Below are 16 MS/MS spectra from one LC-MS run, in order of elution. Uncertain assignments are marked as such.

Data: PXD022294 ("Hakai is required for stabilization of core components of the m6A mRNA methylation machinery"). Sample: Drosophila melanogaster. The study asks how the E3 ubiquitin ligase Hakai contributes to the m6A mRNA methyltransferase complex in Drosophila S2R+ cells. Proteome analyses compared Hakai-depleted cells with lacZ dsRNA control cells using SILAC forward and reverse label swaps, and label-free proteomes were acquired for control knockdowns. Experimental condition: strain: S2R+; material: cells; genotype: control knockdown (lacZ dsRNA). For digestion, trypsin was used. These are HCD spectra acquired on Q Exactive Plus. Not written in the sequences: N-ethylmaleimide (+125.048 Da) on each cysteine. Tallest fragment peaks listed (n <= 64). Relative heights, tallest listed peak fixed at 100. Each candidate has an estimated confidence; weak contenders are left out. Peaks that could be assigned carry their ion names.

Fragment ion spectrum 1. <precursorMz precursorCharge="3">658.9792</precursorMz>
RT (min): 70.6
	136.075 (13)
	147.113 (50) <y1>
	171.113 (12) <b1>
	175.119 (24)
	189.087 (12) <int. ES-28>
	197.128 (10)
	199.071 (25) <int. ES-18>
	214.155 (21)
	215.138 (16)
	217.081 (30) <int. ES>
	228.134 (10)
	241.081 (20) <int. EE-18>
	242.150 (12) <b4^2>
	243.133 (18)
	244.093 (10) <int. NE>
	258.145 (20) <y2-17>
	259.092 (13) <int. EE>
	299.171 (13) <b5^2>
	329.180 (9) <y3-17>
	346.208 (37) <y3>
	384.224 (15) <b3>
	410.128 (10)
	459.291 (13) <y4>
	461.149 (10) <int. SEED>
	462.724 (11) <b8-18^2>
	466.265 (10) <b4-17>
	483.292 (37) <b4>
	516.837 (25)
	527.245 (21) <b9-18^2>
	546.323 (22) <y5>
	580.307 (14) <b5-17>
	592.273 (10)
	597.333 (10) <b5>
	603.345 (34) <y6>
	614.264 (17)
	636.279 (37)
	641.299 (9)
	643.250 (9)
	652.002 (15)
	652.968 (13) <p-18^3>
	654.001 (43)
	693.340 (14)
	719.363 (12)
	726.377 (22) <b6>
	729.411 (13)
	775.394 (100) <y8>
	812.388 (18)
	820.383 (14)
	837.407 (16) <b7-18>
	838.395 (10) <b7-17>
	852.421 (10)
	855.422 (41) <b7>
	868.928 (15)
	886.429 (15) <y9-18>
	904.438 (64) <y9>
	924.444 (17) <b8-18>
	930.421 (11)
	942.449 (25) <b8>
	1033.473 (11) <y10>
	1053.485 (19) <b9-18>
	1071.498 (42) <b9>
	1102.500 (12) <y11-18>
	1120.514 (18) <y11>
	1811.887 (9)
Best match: (ac)-KNVVNEESEEDGGSLAQK 0.90
Theoretical neutral mass: 1973.9178 Da
From protein: Kinesin heavy chain (Khc, P17210)
Residues: 834-851
Protein's organism: Drosophila melanogaster
Order taken from the database: N2-V3, D11-G12, A16-Q17

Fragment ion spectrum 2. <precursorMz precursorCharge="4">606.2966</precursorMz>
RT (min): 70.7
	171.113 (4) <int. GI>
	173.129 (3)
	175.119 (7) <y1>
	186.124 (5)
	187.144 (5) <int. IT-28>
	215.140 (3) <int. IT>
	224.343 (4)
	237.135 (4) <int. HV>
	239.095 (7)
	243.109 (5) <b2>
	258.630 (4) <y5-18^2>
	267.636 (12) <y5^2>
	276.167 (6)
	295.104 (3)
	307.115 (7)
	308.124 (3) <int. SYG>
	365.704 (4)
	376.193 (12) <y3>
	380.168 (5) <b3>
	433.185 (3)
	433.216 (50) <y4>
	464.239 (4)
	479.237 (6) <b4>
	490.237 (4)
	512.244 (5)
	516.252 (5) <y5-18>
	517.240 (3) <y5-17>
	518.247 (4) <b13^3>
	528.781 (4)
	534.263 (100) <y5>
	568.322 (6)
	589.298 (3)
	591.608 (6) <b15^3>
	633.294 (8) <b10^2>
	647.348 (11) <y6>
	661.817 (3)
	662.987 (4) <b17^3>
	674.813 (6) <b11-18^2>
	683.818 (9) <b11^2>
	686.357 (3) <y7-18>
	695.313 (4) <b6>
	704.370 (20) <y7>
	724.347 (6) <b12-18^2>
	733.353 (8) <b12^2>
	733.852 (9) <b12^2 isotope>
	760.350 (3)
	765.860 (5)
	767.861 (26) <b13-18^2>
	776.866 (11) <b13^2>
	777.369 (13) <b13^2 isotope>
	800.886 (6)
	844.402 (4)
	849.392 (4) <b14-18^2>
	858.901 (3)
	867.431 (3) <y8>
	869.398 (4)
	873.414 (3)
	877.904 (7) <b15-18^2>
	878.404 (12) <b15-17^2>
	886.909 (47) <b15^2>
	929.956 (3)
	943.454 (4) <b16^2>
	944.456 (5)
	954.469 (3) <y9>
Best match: NQHVTDNRHYTVSYGITGSNR at M+3 0.99
Theoretical neutral mass: 2418.1425 Da
Order taken from the database: N1-Q2, T5-D6, N7-Y10, S19-N20

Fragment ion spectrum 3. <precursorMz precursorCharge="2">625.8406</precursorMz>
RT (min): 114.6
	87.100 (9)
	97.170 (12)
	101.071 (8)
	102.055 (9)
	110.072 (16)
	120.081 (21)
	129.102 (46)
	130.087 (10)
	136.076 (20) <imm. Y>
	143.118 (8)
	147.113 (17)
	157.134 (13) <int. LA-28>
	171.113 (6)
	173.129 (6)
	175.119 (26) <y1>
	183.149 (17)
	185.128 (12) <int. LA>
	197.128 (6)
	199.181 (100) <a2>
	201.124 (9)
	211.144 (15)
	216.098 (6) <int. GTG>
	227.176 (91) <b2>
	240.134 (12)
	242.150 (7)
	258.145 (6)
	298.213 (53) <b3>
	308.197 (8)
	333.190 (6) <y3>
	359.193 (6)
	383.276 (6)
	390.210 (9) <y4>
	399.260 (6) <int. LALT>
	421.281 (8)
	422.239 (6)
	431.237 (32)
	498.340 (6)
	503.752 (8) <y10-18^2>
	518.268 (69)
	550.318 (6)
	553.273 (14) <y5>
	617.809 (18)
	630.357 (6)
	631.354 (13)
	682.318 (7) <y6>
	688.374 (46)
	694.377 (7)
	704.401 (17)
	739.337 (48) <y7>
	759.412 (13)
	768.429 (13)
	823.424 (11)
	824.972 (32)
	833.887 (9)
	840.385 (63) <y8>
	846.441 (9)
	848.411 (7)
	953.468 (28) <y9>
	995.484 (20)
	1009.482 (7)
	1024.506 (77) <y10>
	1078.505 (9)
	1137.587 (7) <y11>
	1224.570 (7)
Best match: ILALTGQ(deam)YGTGR 0.99
Theoretical neutral mass: 1249.6667 Da
From protein: Calcium-transporting ATPase sarcoplasmic/endoplasmic reticulum type (SERCA, P22700)
Residues: 545-556
Protein's organism: Drosophila melanogaster
Order taken from the database: T10-G11

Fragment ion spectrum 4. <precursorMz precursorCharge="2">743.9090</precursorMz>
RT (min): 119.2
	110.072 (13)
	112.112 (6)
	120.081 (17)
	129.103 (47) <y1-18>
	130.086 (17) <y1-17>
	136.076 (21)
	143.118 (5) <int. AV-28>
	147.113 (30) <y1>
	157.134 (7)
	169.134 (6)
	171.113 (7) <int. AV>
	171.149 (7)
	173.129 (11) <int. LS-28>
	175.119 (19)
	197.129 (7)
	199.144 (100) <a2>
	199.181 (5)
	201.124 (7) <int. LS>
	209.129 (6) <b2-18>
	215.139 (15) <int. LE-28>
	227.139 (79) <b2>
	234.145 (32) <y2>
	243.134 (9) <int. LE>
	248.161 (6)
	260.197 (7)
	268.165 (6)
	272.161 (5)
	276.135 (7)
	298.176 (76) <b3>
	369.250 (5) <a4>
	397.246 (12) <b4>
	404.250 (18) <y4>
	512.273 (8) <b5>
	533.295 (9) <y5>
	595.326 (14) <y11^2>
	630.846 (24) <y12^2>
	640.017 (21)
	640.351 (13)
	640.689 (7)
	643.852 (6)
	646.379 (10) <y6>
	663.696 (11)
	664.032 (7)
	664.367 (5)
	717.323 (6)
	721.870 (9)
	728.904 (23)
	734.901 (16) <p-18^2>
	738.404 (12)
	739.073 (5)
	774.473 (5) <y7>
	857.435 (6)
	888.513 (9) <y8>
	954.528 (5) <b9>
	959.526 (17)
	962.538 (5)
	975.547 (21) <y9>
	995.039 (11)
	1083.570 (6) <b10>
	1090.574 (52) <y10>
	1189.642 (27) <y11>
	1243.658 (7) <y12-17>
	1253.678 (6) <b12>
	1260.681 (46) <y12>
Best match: (+26)-SLAVDSNKLEGLSK 0.75

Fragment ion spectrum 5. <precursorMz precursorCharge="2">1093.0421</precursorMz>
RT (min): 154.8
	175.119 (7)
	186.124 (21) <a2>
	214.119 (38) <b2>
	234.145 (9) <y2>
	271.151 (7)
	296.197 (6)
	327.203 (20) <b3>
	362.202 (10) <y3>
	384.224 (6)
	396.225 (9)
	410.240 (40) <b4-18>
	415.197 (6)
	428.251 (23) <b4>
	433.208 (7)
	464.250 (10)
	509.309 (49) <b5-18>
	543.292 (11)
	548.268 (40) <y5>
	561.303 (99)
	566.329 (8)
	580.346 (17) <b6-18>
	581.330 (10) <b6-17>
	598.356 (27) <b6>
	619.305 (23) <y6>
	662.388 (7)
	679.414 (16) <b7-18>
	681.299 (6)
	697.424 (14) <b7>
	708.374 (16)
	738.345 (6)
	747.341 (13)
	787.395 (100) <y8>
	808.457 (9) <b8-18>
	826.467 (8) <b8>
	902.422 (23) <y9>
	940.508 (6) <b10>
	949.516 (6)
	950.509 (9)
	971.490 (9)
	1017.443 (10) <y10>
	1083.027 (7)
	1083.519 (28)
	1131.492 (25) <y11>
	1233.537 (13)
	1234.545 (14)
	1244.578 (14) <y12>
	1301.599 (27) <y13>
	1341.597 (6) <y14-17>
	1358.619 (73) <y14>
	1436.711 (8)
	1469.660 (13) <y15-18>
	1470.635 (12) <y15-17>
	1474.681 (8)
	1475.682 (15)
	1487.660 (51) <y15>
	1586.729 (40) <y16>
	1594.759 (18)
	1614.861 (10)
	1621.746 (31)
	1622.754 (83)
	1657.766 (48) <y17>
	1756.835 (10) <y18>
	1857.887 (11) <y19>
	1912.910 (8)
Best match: NVLTVAVEGGLNDDPAAGEQSK at M+1 0.99
Theoretical neutral mass: 2183.0706 Da
From protein: HEAT repeat-containing protein 5A (Heatr5, A0A0B4KGF6)
Residues: 1268-1289
Protein's organism: Drosophila melanogaster
Order taken from the database: N1-V2, P15-A16, G18-E19, S21-K22

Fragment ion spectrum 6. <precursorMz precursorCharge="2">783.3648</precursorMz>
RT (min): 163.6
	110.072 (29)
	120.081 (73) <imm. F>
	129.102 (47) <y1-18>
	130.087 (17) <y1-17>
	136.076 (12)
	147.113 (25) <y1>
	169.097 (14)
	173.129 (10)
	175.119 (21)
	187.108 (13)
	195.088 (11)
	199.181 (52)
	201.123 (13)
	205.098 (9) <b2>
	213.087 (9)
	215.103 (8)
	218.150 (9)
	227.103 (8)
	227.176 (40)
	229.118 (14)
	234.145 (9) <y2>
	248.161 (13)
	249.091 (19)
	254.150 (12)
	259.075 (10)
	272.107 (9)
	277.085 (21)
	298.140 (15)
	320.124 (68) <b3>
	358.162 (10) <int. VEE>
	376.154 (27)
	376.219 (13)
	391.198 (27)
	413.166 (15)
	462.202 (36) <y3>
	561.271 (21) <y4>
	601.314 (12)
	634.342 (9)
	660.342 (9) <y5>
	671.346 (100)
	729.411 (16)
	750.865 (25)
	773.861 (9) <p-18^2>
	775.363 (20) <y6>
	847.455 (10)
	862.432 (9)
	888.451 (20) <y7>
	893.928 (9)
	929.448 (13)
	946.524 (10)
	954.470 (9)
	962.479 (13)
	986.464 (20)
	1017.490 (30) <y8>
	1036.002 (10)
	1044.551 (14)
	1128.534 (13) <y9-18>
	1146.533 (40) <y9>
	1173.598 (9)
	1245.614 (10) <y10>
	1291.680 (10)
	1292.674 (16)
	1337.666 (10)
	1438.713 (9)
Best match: FGDVEEIDVVCSK at M+1 0.99
Theoretical neutral mass: 1563.7127 Da
From protein: DNA-binding protein modulo (mod, P13469)
Residues: 365-377
Protein's organism: Drosophila melanogaster
Order taken from the database: F1-G2

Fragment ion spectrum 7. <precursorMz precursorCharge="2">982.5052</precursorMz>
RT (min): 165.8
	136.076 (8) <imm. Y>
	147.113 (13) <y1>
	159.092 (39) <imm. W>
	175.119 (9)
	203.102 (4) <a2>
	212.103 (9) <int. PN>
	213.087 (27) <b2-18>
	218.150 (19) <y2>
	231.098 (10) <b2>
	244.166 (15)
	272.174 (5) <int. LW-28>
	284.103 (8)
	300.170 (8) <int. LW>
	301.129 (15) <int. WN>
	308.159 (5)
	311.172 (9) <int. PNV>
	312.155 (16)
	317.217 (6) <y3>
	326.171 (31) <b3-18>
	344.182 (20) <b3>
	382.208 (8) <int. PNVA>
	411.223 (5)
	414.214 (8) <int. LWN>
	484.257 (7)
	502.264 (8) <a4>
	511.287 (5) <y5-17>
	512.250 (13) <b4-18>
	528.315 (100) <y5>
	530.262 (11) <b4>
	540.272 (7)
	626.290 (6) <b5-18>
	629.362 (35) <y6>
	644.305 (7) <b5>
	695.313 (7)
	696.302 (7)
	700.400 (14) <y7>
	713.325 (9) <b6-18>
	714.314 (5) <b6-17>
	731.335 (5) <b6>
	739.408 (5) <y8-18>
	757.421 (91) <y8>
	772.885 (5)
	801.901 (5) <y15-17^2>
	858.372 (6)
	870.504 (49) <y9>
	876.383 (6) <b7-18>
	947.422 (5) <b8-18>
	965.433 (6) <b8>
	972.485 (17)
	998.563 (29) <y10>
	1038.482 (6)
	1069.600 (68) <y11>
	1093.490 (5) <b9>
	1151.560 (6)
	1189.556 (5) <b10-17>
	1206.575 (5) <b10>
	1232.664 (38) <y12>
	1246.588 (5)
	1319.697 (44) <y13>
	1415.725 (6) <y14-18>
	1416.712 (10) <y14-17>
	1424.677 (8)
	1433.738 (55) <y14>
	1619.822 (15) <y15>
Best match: ETLWNSYAQLGATPNVAK at M+1 0.99
Theoretical neutral mass: 1961.9847 Da
From protein: EG:165H7.3 protein (ebo, O46055)
Residues: 103-120
Protein's organism: Drosophila melanogaster
Order taken from the database: E1-T2, P14-N15

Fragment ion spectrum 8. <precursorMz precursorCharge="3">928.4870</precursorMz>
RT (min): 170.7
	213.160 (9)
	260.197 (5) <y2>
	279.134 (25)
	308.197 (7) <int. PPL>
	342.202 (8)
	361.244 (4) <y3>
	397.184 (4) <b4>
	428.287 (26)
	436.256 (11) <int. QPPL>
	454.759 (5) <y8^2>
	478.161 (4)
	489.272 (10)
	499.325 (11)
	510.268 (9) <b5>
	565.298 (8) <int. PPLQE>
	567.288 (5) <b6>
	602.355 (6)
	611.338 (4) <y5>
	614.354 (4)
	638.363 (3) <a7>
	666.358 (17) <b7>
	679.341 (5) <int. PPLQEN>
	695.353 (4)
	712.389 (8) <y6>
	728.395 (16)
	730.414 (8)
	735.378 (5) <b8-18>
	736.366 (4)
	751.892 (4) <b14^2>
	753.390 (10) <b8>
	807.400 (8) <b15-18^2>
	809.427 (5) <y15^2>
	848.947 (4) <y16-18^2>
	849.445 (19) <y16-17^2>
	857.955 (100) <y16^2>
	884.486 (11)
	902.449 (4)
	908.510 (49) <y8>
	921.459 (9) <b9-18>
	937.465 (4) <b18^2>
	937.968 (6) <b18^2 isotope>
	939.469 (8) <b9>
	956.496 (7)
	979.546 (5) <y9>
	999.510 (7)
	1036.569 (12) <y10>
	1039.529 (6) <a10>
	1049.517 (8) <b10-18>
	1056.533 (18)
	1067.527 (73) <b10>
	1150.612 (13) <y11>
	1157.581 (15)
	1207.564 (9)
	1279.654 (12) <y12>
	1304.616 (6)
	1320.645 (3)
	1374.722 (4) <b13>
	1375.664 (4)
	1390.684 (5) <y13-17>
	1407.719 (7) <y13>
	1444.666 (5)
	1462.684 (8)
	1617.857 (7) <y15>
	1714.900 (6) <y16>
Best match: SATHLGVSWQPPLQENGAPVTSYTLK at M+2 0.90
Theoretical neutral mass: 2780.4133 Da
Order taken from the database: S1-H4, P12-L13, P19-V20, S22-Y23, L25-K26

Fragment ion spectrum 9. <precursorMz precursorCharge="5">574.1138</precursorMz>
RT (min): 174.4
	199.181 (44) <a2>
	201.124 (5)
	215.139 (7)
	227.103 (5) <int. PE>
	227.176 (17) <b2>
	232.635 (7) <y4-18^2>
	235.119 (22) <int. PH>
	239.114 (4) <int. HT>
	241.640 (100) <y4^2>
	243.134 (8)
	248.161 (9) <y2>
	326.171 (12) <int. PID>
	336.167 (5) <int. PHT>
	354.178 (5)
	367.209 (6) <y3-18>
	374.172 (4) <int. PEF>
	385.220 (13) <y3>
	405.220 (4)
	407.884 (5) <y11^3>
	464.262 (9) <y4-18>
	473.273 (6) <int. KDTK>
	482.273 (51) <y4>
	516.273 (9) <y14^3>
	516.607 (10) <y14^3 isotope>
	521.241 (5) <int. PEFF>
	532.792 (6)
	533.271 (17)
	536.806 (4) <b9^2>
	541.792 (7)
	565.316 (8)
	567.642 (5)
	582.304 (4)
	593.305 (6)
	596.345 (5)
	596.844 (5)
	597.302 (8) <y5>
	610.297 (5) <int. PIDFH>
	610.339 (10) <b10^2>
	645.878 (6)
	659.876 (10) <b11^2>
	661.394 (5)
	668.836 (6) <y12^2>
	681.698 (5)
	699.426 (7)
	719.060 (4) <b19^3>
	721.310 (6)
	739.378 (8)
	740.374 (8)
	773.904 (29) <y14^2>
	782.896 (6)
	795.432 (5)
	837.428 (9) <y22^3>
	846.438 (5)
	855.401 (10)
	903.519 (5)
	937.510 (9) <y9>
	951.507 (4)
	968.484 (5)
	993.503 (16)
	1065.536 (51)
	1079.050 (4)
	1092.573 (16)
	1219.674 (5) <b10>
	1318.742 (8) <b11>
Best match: IIKDTKPEFFVPIDFHGGLIDPHTK at M+2 0.99
Theoretical neutral mass: 2863.5273 Da
From protein: Teneurin-m (Ten-m, O61307)
Residues: 2344-2368
Protein's organism: Drosophila melanogaster
Order taken from the database: D4-F9, P12-I13, F15-H16, G17-L19, T24-K25

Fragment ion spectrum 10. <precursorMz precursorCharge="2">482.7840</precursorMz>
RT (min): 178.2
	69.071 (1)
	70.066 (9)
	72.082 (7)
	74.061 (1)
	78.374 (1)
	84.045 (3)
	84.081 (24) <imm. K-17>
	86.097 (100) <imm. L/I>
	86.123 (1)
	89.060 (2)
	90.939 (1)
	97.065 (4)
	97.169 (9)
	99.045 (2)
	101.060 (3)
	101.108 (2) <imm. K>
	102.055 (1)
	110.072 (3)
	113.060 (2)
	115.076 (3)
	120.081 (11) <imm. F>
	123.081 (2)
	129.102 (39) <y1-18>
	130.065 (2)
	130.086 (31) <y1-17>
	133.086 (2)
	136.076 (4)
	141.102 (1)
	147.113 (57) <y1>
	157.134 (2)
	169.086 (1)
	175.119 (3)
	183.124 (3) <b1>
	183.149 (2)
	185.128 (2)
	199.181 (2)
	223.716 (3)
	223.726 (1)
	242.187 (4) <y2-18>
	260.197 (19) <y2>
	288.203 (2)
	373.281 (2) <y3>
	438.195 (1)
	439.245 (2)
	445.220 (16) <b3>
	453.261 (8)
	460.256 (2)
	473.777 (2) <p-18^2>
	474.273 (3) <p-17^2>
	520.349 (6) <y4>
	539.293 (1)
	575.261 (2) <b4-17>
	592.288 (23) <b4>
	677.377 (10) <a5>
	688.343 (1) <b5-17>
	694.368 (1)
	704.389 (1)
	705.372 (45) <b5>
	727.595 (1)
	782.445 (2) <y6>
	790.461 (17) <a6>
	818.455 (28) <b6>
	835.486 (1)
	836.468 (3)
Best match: (+26)-RFDFLLK 0.85
Theoretical neutral mass: 963.5542 Da
Order taken from the database: F2-D3

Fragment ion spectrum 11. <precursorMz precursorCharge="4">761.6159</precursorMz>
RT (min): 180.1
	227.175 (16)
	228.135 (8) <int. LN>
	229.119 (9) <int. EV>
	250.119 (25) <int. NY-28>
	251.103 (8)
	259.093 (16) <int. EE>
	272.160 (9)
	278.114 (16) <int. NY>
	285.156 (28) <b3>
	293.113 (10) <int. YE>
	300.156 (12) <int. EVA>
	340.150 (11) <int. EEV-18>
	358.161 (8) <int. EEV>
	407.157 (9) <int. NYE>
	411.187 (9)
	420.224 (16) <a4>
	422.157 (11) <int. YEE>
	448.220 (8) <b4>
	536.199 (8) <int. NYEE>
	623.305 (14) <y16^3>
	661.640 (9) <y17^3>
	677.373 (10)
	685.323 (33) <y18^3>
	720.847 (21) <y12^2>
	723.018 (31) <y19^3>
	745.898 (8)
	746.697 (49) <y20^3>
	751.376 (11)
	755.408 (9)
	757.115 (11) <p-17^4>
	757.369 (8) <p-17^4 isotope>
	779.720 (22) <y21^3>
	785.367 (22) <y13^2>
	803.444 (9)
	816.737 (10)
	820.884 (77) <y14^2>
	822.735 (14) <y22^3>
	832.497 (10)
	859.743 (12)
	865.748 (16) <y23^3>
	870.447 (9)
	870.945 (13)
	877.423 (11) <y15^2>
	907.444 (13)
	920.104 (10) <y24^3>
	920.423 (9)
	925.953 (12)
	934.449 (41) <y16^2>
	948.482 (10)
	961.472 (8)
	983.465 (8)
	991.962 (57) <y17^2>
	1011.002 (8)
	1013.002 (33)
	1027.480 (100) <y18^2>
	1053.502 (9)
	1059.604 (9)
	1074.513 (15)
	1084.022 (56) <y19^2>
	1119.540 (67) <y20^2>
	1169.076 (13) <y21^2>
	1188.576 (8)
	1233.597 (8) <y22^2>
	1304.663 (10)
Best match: GLNYEEVALADNIAEHDLAAEDEQTRR at M+1 0.99
Theoretical neutral mass: 3041.4326 Da
From protein: Nuclear pore complex protein Nup153 (Nup153, Q9VXE6)
Residues: 136-162
Protein's organism: Drosophila melanogaster
Order taken from the database: G1-N3, H16-R27

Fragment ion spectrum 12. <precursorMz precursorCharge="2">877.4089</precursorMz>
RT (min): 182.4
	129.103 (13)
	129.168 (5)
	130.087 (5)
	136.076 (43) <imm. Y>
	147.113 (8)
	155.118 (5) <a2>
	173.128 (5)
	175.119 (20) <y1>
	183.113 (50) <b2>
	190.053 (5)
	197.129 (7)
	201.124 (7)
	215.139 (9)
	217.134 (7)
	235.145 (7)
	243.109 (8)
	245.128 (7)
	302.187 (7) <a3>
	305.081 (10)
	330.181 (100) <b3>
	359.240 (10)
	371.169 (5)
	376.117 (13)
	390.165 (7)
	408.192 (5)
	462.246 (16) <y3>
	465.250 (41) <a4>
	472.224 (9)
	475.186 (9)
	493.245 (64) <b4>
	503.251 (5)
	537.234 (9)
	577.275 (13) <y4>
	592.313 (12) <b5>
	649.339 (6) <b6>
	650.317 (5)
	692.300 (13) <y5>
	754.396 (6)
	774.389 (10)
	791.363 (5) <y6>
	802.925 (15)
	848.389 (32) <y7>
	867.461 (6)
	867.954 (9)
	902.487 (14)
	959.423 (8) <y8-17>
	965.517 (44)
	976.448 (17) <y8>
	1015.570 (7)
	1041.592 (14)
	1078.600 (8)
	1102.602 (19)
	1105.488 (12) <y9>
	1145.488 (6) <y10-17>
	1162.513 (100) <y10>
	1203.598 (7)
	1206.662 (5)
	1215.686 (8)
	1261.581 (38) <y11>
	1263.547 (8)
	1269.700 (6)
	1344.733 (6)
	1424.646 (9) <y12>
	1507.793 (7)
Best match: (+26)-VGFYVGEQGVDDWTR 0.90
Theoretical neutral mass: 1752.8107 Da
Order taken from the database: V1-G2, W13-T14

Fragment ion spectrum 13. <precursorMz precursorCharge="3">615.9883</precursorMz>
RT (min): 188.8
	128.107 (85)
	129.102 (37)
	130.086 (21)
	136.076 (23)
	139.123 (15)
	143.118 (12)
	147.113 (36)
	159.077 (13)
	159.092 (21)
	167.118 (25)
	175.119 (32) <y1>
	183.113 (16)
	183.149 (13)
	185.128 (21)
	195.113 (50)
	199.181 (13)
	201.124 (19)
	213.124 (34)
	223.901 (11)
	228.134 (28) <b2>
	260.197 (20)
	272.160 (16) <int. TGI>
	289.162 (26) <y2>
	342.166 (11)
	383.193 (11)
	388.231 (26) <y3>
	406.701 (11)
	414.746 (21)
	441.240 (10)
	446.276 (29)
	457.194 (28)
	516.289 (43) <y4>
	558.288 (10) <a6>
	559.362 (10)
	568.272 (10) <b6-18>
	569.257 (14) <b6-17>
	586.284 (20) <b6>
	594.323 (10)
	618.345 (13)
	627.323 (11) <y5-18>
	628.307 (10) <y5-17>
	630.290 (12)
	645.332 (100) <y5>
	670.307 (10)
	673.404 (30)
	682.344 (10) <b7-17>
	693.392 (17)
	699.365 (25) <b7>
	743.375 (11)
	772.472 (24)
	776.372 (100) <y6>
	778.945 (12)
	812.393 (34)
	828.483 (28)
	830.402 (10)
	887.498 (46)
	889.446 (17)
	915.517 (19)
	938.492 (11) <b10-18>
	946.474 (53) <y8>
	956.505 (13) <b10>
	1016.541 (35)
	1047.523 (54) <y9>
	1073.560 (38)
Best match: INAETGIVTGLMEQVNR at M+1 0.99
Theoretical neutral mass: 1843.9462 Da
Order taken from the database: I1-N2, A3-G6

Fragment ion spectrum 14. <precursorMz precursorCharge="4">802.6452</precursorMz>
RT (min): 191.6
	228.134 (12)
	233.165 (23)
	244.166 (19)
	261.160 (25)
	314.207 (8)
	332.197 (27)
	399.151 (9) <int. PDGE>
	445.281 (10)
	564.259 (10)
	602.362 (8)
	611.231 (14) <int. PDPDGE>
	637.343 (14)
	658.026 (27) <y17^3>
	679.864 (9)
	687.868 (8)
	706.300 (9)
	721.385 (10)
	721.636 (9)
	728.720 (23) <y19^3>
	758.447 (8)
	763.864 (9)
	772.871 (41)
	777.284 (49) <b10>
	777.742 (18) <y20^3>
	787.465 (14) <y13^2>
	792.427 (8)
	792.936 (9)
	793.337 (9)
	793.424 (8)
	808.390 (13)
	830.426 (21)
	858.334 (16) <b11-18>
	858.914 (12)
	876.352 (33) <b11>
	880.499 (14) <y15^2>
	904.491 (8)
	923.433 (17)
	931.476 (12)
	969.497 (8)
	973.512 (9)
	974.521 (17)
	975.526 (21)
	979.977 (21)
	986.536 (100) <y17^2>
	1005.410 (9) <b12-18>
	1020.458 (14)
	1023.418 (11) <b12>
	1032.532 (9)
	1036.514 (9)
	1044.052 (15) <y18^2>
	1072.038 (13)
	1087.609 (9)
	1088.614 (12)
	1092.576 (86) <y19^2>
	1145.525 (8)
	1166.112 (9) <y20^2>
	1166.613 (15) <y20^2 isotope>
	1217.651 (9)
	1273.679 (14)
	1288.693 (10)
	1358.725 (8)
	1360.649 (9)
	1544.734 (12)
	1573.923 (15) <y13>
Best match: SM(ox)GGGAGAGDVFPDPDGEPVEFKITEEIIKK at M+1 0.60

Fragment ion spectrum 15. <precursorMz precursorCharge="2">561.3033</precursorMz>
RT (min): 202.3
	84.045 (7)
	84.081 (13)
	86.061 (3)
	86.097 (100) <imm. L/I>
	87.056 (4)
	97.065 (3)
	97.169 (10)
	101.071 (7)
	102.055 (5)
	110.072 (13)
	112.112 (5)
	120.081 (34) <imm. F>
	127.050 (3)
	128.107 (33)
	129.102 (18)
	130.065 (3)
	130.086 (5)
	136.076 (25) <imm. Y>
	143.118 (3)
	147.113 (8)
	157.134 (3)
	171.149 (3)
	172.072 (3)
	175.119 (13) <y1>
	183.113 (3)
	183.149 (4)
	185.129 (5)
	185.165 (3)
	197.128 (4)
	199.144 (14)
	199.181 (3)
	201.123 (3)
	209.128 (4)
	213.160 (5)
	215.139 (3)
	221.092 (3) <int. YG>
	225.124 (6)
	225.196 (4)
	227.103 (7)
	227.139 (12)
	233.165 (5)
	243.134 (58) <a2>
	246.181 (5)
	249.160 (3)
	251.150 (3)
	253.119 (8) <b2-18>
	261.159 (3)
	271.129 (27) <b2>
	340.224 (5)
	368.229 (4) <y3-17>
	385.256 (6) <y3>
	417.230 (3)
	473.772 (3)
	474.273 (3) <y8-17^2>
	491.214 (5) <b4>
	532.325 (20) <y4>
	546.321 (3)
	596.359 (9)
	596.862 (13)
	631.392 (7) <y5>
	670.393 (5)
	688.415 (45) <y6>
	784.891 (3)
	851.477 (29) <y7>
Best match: (ac)-DLYGVFPLR 0.80

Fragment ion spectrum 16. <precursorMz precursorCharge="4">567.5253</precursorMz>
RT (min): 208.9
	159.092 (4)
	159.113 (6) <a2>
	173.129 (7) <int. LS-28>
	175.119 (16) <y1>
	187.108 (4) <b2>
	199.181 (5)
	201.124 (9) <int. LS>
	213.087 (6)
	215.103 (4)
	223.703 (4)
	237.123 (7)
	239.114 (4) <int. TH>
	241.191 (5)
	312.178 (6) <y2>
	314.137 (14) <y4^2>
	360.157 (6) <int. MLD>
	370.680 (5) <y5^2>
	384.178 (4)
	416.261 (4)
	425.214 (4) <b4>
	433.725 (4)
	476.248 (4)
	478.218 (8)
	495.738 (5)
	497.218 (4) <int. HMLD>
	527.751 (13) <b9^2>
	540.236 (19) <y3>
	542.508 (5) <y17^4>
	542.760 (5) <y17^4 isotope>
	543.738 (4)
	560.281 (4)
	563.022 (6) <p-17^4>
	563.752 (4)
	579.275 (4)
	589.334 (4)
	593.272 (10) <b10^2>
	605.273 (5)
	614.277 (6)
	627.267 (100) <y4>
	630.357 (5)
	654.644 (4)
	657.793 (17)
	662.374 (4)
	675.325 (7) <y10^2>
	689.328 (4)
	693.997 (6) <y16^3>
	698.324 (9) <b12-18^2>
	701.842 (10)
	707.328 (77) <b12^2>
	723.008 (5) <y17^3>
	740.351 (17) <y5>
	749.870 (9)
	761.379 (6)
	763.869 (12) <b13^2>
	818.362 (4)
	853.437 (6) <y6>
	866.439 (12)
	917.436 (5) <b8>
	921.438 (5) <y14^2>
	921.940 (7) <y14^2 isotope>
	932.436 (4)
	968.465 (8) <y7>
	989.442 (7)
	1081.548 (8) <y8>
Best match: VSTHSYLEHMLDLLSCHR at M+1 0.99
Theoretical neutral mass: 2265.0671 Da
From protein: Nuclear pore complex protein Nup98-Nup96 (Nup98-96, Q9VCH5)
Residues: 1475-1492
Protein's organism: Drosophila melanogaster
Order taken from the database: T3-H4, S5-E8